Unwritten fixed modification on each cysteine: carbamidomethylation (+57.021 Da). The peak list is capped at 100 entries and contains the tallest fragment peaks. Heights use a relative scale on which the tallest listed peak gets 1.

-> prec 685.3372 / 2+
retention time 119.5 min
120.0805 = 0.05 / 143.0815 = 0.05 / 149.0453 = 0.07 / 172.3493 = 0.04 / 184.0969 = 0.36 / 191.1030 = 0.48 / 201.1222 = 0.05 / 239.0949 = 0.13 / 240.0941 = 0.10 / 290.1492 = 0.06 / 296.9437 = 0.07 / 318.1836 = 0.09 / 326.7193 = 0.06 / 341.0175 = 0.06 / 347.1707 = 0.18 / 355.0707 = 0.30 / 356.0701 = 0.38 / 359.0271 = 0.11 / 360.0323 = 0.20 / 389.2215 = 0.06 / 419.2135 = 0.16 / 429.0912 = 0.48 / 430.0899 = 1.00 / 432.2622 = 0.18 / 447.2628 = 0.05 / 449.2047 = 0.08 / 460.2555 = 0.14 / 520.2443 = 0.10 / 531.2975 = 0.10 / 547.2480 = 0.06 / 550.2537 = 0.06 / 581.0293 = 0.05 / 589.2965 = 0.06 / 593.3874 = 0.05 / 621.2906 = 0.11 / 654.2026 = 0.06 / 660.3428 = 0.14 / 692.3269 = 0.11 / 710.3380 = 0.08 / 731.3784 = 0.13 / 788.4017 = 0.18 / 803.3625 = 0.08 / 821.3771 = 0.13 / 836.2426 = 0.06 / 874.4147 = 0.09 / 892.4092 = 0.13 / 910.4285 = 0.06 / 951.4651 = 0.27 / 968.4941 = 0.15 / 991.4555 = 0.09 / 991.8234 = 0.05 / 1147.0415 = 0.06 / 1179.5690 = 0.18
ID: AAFGLAEAGYK(succ)TA (90%)
Modified residues: succinylation on K11
Calculated mass: 1368.6561 Da
Precursor error: +2.7 ppm
Share of listed intensity explained: 43%
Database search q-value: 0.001
Fragment assignments: 191.10 = y(2) | 951.47 = b(10) | 432.26 = a(5) | 1179.57 = b(11) | 347.17 = b(4) | 788.40 = b(9) | 419.21 = y(3) | 460.26 = b(5) | 660.34 = b(7) | 731.38 = b(8) | 821.38 = y(7)-H2O | 892.41 = y(8)-H2O | 692.33 = y(6)-H2O | 621.29 = y(5)-H2O | 520.24 = internal AGYK(succ) | 531.30 = b(6) | 318.18 = internal FGL | 449.20 = internal GYK(succ) | 710.34 = y(6) | 910.43 = y(8) | 389.22 = internal AFGL | 290.15 = b(3) | 550.25 = internal GYK(succ)T | 143.08 = b(2) | 120.08 = imm. F

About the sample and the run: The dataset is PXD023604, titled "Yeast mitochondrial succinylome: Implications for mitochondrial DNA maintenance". The sample is from Saccharomyces cerevisiae. Experimental condition: material: mitochondria (mitoplasts); genotype: wild type; extract: anti-succinyllysine enrichment. Digestion was done with trypsin. Instrument: LTQ Orbitrap Elite; fragmentation: HCD.